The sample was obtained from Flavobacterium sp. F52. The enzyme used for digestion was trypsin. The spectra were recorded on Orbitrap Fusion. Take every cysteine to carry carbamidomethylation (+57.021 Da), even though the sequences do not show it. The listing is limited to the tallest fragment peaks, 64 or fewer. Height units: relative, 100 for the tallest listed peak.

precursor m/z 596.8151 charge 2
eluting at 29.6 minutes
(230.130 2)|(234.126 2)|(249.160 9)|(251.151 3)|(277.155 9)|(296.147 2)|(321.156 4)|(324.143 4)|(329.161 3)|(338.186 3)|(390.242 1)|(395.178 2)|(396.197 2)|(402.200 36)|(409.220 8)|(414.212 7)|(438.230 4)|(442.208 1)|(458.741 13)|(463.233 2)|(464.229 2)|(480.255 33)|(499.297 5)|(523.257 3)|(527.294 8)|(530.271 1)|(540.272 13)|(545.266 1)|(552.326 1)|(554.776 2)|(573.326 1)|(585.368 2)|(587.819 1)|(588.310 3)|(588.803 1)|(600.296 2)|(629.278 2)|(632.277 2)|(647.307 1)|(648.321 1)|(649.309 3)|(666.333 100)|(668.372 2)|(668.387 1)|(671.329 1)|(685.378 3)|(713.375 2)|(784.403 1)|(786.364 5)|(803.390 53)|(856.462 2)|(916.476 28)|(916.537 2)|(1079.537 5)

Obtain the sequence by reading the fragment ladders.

Precursor m/z 596.8151 at 2+ works out to 1191.616 Da neutral mass.

Start at 19.018 (water plus a proton) and follow the y series from the C-terminus:
y2 338.186: +319.168 = a mass that would fit R + Y
y3 409.220: +71.034 = A
y4 480.255: +71.035 = A
y5 666.333: +186.078 = W
y6 803.390: +137.057 = H
y7 916.476: +113.086 = L/I
y8 1079.537: +163.061 = Y
From the last y ion to the whole peptide (MH+): 113.09 = L/I

We read the b series from the N-terminus, starting from a proton (1.007):
b2 277.155: +276.148 = a mass that would fit L/I + Y
b3 390.242: +113.087 = L/I
b4 527.294: +137.052 = H
b5 713.375: +186.081 = W
b6 784.403: +71.028 = A
From: last b ion; to: whole peptide (MH+ - H2O); difference: 390.21 = a gap of unknown composition

What the steps support is LYLHWAA{319.168}; they leave the rest open. Each L may be isoleucine.

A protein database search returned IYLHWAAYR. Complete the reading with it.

319.168 Da is YR, whose residues add up to 319.164.
Whole peptide: calculated 1191.619 Da, measured 1191.616.

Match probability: 0.99
Fragment annotation: 666.333 [y(5)]; 803.390 [y(6)]; 402.200 [y(6)^2]; 480.255 [y(4)]; 916.476 [y(7)]; 540.272 [y(8)^2]; 458.741 [y(7)^2]; 277.155 [b(2)]; 249.160 [a(2)]; 527.294 [b(4)]; 409.220 [y(3)]; 414.212 [internal YLH]; 1079.537 [y(8)]; 786.364 [y(6)-NH3]; 324.143 [internal HW]; 321.156 [y(2)-NH3]; 251.151 [internal LH]; 685.378 [a(5)]; 588.310 [p-NH3^2]; 338.186 [y(2)]; 329.161 [internal WAA]; 649.309 [y(5)-NH3]; 395.178 [internal HWA]; 463.233 [y(4)-NH3]; 296.147 [internal HW-CO]; 713.375 [b(5)]; 390.242 [b(3)]; 784.403 [b(6)]